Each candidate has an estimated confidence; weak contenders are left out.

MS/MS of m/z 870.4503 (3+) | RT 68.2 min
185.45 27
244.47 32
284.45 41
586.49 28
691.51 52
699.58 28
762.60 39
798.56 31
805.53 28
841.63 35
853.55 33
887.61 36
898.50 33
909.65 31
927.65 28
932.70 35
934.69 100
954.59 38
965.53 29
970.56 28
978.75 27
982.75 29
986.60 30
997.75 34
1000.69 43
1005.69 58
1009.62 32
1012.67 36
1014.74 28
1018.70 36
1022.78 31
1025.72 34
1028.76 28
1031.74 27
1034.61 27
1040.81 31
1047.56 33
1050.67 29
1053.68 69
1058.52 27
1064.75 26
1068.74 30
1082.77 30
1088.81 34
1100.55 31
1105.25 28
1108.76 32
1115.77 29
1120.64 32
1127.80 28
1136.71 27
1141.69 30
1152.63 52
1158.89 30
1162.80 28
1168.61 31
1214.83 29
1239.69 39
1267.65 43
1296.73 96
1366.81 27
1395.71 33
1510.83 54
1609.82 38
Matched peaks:
m/z 934.69: y8
m/z 1296.73: y12
m/z 1005.69: y9
m/z 1510.83: y14
m/z 1152.63: y10
m/z 1000.69: b9
m/z 1239.69: y11
m/z 1609.82: y15
m/z 1395.71: y13
m/z 244.47: y2
m/z 1040.81: y19++
m/z 1214.83: b11
m/z 1105.25: y20++
m/z 805.53: y15++
m/z 1031.74: y19-H2O++
Top candidate: TTVVEVEEIVDVGSFAPEDIHVPK [near certain, 99%]
Modifications: none | Theoretical neutral mass: 2608.3272 Da | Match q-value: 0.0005 | Organism: Pogona vitticeps

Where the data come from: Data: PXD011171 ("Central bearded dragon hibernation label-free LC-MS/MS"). Organism: Pogona vitticeps. Peptides were produced with trypsin as the protease. Measured on Orbitrap Fusion Lumos. Expect fragment mass errors of up to 0.5 m/z.